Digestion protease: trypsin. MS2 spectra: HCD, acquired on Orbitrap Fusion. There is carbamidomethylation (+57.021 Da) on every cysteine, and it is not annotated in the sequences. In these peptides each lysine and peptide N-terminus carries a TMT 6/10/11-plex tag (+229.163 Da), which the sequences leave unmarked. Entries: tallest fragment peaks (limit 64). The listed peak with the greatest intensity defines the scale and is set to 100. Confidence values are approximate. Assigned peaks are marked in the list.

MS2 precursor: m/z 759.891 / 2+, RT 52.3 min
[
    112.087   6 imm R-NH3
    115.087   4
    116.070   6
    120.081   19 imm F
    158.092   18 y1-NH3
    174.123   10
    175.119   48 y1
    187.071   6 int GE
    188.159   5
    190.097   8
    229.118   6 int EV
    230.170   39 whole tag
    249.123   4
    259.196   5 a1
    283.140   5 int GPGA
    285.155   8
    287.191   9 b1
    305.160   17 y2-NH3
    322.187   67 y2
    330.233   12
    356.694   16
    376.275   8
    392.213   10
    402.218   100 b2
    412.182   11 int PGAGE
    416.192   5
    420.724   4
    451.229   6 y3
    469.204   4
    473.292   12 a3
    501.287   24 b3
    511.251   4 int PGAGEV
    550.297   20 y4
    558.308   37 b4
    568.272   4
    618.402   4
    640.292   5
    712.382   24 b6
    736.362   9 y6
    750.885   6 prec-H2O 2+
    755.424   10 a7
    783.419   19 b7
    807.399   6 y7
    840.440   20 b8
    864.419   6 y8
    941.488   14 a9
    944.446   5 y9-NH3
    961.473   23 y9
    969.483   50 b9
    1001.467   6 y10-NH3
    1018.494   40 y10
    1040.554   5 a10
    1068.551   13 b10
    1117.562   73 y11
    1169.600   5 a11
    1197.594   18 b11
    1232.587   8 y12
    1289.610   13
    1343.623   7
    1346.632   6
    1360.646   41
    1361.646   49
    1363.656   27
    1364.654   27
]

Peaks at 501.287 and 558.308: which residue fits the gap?
The observed gap, 57.021, agrees with the residue mass of glycine (G), 57.021.

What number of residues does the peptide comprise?
Its length is 13 residues.

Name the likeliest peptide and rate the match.
GDVGPGAGEVEFR, confident, 99%

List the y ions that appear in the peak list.
y1, y2, y3, y4, y6, y7, y8, y9, y10, y11 and y12.

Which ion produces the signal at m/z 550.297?
The ion y4 gives the peak at m/z 550.297; it corresponds to the last 4 residues (VEFR), charge 1+.

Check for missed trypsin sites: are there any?
It has none.